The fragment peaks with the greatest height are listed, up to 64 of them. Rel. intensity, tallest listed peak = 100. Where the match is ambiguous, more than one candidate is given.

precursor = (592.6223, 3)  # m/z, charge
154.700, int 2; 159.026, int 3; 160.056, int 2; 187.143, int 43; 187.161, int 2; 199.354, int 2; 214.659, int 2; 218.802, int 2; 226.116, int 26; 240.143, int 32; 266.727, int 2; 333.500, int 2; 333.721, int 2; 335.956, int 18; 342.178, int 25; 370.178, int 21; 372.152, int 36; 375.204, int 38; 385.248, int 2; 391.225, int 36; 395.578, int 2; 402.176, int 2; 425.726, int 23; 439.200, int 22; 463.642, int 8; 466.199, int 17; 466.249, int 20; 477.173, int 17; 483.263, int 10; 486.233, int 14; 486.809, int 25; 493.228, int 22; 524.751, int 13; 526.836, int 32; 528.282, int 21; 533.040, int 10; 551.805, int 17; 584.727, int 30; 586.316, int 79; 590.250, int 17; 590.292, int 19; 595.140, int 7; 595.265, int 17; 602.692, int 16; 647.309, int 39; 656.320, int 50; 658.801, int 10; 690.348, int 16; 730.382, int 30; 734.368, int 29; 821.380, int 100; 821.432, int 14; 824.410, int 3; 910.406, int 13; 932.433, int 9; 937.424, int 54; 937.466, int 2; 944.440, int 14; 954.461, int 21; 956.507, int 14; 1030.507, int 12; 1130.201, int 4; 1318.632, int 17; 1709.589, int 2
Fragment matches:
375.20	y5
590.29	y8 +GAS
647.31	y9 +G
821.38	y11 +SS
586.32	b5
730.38	b7 +SG
656.32	b6-NH3
937.47	b9-H2O
What it could be:
1. KESQLSGPQSSGGASGGGGK - fairly confident, 90%
Mods: none
Formula: C70H118N24O30
Precursor error: +0.3 ppm
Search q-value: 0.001
Protein: AFG3 like matrix AAA peptidase subunit 2 (Afg3l2, F1LN92)
Location: 97-116
Taxon: Rattus norvegicus
Neutral mass: 1774.845 Da
Residues whose order the peaks leave open: K1-L5, S6-G7, P8-Q9, G13-S15, G16-K20

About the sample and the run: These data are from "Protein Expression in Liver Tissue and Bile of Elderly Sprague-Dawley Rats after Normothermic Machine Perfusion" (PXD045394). organism=Rattus norvegicus. Recorded for this sample: strain: Sprague-Dawley; material: liver tissue. Proteins were digested with trypsin. Source instrument: impact II.